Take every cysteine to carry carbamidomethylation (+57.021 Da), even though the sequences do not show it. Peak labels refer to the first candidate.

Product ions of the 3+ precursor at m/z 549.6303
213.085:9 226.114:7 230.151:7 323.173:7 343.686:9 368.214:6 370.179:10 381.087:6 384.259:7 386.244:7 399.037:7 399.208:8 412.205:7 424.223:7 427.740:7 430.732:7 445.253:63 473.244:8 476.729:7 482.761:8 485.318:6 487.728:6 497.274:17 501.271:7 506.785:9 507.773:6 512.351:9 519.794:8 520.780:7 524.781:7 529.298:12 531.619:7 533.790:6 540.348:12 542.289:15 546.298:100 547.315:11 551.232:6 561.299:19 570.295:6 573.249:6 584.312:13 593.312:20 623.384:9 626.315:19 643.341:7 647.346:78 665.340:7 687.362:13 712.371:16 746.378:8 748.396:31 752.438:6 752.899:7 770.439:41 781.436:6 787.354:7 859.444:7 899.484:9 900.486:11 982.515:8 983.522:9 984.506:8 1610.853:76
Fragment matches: y4 = 445.25; y5 = 546.30; y6 = 647.35; y7 = 748.40; y14^2+ = 752.90; b4 = 384.26; b6 = 540.35; b8 = 770.44; b9 = 899.48; y13-18^2+ = 687.36; b7-18 = 623.38; b8-18 = 752.44; b10-18 = 982.52; b11-18^2+ = 542.29; a6 = 512.35; b9 13C = 900.49; b10-18 13C = 983.52
Best match: AAIKGVTEETTTGVNR [firm, 99%]
Molecular formula: C68H119N21O26 | Precursor mass error: +3.4 ppm | Bonds covered: 8 of 15 | From protein: Adenosylhomocysteinase (ahcY, Q57AG3) | Residues: 184-199 | Precursor neutral mass: 1645.869 Da | Stretches of unproven order: I3-K4, G5-V6, T7-E8, G13-R16

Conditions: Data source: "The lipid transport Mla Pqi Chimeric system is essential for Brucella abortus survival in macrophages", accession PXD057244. Sampled organism(s): Brucella abortus. Enzyme used for proteolysis: trypsin. Which instrument? timsTOF Pro.